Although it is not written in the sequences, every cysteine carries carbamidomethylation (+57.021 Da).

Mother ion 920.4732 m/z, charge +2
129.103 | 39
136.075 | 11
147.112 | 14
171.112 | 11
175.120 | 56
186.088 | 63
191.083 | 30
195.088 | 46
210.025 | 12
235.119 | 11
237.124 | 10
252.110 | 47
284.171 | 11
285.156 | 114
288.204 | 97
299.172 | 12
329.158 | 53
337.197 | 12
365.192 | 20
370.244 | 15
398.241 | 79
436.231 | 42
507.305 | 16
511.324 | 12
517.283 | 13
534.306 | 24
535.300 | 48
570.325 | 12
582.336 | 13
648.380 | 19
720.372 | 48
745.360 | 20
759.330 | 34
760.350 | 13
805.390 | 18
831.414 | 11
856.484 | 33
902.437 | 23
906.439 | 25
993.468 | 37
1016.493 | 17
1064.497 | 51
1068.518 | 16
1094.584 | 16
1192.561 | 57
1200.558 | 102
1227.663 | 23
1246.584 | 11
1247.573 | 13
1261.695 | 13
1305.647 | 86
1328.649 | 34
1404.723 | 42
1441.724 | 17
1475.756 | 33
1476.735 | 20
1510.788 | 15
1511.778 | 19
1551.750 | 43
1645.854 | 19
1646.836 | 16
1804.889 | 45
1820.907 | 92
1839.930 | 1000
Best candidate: GHGIAVLQASADGEPVYR (very high)
PTMs: none
Chemical formula: C80H126N24O26
Calculated monoisotopic mass: 1838.9275 Da
Precursor error: +2.4 ppm
Matched intensity: 58%
Interpreted peaks: 175.120 (y(1)), 534.306 (y(4)), 720.372 (y(6)), 906.439 (y(8)), 993.468 (y(9)), 1064.497 (y(10)), 1192.561 (y(11)), 1305.647 (y(12)), 1404.723 (y(13)), 1475.756 (y(14)), 1645.854 (y(16)), 195.088 (b(2)), 252.110 (b(3)), 365.192 (b(4)), 436.231 (b(5)), 535.300 (b(6)), 648.380 (b(7)), 337.197 (a(4)), 507.305 (a(6)), 1839.930 (parent), 136.075 (imm(Y))

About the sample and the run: Sample species: Streptomyces rimosus subsp. rimosus. The sample: material: cells. Proteolysis was carried out with trypsin. Data were collected on Q Exactive HF. These are deconvoluted peaks, so an ion of higher charge, the precursor included, can appear at its 1+ m/z.